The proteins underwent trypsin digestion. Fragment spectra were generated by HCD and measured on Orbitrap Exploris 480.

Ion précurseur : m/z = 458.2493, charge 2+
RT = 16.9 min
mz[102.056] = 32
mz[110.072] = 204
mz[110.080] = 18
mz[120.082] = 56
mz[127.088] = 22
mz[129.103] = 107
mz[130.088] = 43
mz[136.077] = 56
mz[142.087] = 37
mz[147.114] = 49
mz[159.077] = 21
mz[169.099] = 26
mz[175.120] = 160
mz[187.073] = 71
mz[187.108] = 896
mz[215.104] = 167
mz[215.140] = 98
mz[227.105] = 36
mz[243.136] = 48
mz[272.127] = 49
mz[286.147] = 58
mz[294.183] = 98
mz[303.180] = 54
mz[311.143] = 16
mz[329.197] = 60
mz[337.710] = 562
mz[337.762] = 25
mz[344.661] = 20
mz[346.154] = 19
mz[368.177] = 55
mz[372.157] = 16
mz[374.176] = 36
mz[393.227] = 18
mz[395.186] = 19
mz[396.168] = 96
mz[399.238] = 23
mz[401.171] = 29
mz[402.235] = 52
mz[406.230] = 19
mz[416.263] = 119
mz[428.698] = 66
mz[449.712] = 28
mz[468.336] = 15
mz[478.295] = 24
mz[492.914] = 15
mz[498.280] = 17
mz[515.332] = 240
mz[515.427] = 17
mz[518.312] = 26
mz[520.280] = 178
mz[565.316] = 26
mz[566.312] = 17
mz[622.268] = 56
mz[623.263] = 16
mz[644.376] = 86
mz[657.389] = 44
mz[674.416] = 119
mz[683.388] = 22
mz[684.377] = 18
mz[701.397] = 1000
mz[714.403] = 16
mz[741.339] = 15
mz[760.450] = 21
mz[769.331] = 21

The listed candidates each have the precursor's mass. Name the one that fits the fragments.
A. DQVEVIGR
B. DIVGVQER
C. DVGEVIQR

Result: C, DVGEVIQR.

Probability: 0.99
Annotation:
175.12 y1 +R
303.18 y2 +Q
416.26 y3 +I
515.33 y4 +V
644.38 y5 +E
701.40 y6 +G
215.10 b2 +DV
272.13 b3 +G
401.17 b4 +E
399.24 y3-NH3
683.39 y6-H2O
684.38 y6-NH3
187.11 a2
159.08 internal-GE-CO
187.07 internal-GE
102.06 E immonium